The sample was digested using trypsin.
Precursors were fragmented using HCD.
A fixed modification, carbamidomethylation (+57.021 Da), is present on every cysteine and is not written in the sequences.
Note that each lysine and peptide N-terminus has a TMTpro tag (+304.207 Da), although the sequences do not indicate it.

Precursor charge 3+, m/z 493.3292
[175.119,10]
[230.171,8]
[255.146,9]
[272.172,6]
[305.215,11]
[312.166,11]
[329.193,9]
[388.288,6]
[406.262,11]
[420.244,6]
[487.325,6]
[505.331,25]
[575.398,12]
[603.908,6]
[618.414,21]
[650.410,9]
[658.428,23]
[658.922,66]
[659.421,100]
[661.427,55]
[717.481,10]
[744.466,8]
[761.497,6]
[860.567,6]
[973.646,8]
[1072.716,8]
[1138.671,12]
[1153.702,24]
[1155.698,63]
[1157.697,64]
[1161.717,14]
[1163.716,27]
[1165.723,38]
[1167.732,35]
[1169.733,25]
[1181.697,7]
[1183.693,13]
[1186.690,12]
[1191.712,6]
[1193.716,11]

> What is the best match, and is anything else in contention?
TVIVKGPR (firm)

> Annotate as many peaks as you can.
b2 at 505.331; b3 at 618.414; b5++ at 575.398; b1 at 406.262; whole tag at 305.215; y3-NH3 at 312.166; y1 at 175.119; b4 at 717.481; y3 at 329.193; y2-NH3 at 255.146; y4-NH3 at 744.466; y7 at 1072.716; y6 at 973.646; y2 at 272.172; y6++ at 487.325; b6++ at 603.908; y5 at 860.567; y4 at 761.497

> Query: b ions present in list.
b1, b2, b3, b4, b5 and b6.

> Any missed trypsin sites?
Cleavage did not occur after K5; the total is 1.

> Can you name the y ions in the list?
y1, y2, y3, y4, y5, y6 and y7.

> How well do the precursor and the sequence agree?
The calculated m/z equals 493.3285; accordingly, the error equals +1.4 ppm.